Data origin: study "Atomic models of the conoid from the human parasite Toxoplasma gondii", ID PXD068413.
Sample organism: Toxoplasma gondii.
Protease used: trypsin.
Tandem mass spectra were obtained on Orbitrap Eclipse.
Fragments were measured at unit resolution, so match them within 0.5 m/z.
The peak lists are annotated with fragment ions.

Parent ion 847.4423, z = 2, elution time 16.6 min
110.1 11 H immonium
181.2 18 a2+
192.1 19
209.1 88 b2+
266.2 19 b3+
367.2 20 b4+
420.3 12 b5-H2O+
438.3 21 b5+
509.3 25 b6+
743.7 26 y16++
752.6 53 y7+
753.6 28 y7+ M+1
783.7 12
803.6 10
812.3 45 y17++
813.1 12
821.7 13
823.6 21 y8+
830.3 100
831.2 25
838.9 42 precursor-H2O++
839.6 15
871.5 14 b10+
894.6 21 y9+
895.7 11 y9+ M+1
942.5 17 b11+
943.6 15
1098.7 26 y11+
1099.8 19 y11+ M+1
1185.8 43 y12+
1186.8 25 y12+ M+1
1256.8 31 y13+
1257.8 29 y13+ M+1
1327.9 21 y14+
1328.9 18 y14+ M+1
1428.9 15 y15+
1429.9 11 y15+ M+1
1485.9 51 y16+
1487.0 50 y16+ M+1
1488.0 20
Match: AHGTAASGFAAPGPRPTK
Match probability: 0.99
Other contenders: n/a
Molecular formula: C74H116N24O22
Mass error: +0.3 ppm
Bond coverage: 10 of 17
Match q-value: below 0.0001
Measured neutral mass: 1692.870 Da